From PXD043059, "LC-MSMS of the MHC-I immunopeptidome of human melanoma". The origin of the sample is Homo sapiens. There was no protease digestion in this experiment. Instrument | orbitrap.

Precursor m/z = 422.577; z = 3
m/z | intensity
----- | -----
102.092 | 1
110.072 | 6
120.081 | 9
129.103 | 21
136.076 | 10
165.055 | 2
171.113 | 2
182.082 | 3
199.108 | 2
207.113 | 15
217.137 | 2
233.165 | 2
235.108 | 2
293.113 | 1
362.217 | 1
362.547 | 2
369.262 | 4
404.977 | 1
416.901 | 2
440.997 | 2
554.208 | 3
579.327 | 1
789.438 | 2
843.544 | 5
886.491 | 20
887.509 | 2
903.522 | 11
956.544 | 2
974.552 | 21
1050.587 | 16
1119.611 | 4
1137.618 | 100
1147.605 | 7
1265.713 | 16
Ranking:
  KSFPARLRQY: 99%
Theoretical neutral mass: 1264.7040 Da
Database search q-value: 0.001
Protein's organism: Homo sapiens
Observed mass: 1264.709 Da
Interpreted peaks: {"182.082": "y1", "579.327": "y4", "903.522": "y7", "1050.587": "y8", "1137.618": "y9", "293.113": "y2-NH3", "789.438": "y6-NH3", "886.491": "y7-NH3", "1119.611": "y9-H2O", "199.108": "b2-NH3", "416.901": "p-NH3³⁺", "1265.713": "p", "207.113": "internal SF-CO", "235.108": "internal SF", "120.081": "imm F", "136.076": "imm Y"}